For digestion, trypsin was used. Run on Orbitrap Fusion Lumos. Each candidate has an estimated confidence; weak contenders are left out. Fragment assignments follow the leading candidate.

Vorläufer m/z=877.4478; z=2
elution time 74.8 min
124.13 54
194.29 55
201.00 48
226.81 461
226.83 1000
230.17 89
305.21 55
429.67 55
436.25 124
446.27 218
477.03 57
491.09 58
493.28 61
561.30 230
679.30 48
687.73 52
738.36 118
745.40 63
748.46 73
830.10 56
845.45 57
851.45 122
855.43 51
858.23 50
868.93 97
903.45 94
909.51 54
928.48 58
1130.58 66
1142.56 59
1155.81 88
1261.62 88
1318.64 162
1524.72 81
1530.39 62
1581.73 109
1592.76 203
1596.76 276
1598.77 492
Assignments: 561.30: y5, 446.27: y4, 1318.64: y12, 436.25: b1, 851.45: b5, 738.36: b4, 868.93: p-17^2+, 903.45: y8, 1261.62: y11, 1130.58: y10, 493.28: b2, 305.21: cleaved tag
Proposed sequence: [+304.2071]-MGMNIINDDITGR (99%)
Mods: a TMTpro tag on the N-terminus; Molecular formula: C66[13C]7H125N19[15N]2O24S2; Calculated mass: 1752.8823 Da; Mass error: -0.7 ppm; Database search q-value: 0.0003; Residues whose order the peaks leave open: I6-D8, I10-R13